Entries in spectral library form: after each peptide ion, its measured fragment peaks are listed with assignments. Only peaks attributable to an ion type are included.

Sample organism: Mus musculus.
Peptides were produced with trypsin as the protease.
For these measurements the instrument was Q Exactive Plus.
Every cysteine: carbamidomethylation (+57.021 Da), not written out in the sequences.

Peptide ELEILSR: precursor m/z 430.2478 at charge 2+
617.359 ... 433 "y5", 599.346 ... 119 "y5-H2O", 488.317 ... 387 "y4", 421.242 ... 14 "precursor-H2O^2", 375.234 ... 576 "y3", 372.175 ... 15 "b3",
358.207 ... 29 "y3-NH3", 354.165 ... 134 "b3-H2O", 262.150 ... 346 "y2", 245.123 ... 67 "y2-NH3", 243.133 ... 100 "b2", 225.123 ... 216 "b2-H2O",
215.138 ... 481 "a2", 201.123 ... 44 "int LS", 175.119 ... 220 "y1", 173.128 ... 24 "int LS-CO", 158.091 ... 45 "y1-NH3", 112.086 ... 23 "imm R-NH3",
102.055 ... 391 "a1", 86.097 ... 1000 "imm L/I", 84.045 ... 128 "imm E-H2O"
How sure: very high, 99%

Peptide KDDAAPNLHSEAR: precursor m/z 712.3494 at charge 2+
1295.602 ... 169 "y12", 1180.569 ... 132 "y11", 1065.541 ... 124 "y10", 994.507 ... 216 "y9", 923.467 ... 1000 "y8", 906.443 ... 59 "y8-NH3",
826.411 ... 61 "y7", 703.836 ... 109 "precursor-NH3^2", 703.343 ... 72 "precursor-H2O^2", 648.303 ... 52 "y12^2", 599.289 ... 130 "y5", 590.791 ... 44 "y11^2",
501.229 ... 170 "b5", 473.234 ... 84 "a5", 462.234 ... 205 "y4", 430.192 ... 57 "b4", 412.183 ... 57 "b4-H2O", 373.135 ... 26 "int DDAA",
359.157 ... 111 "b3", 341.144 ... 45 "b3-H2O", 302.098 ... 65 "int DDA", 246.155 ... 137 "y2", 244.128 ... 141 "b2", 226.118 ... 87 "b2-H2O",
175.118 ... 98 "y1"
How sure: very high, 99%

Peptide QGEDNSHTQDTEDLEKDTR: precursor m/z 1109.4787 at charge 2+
1925.793 ... 43 "b17-NH3", 1450.672 ... 128 "y12", 1440.529 ... 51 "b13-NH3", 1349.630 ... 52 "y11", 1332.595 ... 44 "y11-NH3", 1221.571 ... 45 "y10",
1106.546 ... 175 "y9", 1100.975 ... 727 "precursor-NH3^2", 1095.403 ... 46 "b10-NH3", 980.369 ... 47 "b9-NH3", 886.400 ... 37 "y15-NH3^2", 785.867 ... 41 "y13-NH3^2",
768.285 ... 36 "b7", 761.416 ... 220 "y6", 751.273 ... 55 "b7-NH3", 648.322 ... 59 "y5", 391.194 ... 96 "y3", 276.167 ... 1000 "y2",
175.119 ... 50 "y1"
How sure: high, 95%

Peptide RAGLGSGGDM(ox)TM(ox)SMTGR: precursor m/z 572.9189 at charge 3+
854.408 ... 82 "b10-CH4SO", 799.342 ... 216 "y7", 771.372 ... 1000 "b9", 735.344 ... 340 "y7-CH4SO", 698.300 ... 305 "y6", 656.348 ... 112 "b8",
634.298 ... 270 "y6-CH4SO", 599.326 ... 100 "b7", 551.260 ... 831 "y5", 542.299 ... 121 "b6", 533.245 ... 101 "y5-H2O", 464.228 ... 351 "y4",
398.248 ... 127 "b4", 391.169 ... 96 "y7-H2O^2", 333.187 ... 329 "y3", 232.140 ... 121 "y2", 175.119 ... 568 "y1"
How sure: very high, 99%

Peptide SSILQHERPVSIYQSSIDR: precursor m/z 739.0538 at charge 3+
1264.660 ... 137 "y11", 1021.034 ... 95 "b18^2", 964.505 ... 1000 "y16^2", 907.965 ... 709 "y15^2", 898.952 ... 145 "y15-H2O^2", 868.422 ... 197 "y7",
843.932 ... 990 "y14^2", 775.392 ... 254 "y13^2", 733.376 ... 95 "precursor-NH3^3", 710.876 ... 338 "y12^2", 681.032 ... 132 "y17^3", 617.832 ... 128 "b11^2",
577.283 ... 109 "y5", 288.154 ... 178 "b3", 270.144 ... 550 "b3-H2O", 201.123 ... 92 "int SI", 175.119 ... 577 "y1", 173.129 ... 94 "int SI-CO"
How sure: very high, 99%

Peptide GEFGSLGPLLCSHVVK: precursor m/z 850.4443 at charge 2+
1366.754 ... 149 "y13", 1309.725 ... 129 "y12", 1222.695 ... 247 "y11", 1109.611 ... 1000 "y10", 1052.583 ... 778 "y9", 955.526 ... 50 "y8",
842.457 ... 198 "y7", 729.370 ... 270 "y6", 708.347 ... 99 "int PLLCSH", 573.264 ... 91 "b6-H2O", 569.338 ... 87 "y5", 555.311 ... 132 "y10^2",
526.801 ... 129 "y9^2", 482.309 ... 96 "y4", 391.160 ... 47 "b4", 292.129 ... 134 "int FGS", 274.119 ... 50 "int FGS-H2O", 246.181 ... 112 "y2",
187.071 ... 112 "b2", 159.076 ... 49 "a2", 147.113 ... 161 "y1", 129.102 ... 177 "y1-H2O", 120.081 ... 476 "imm F"
How sure: very high, 99%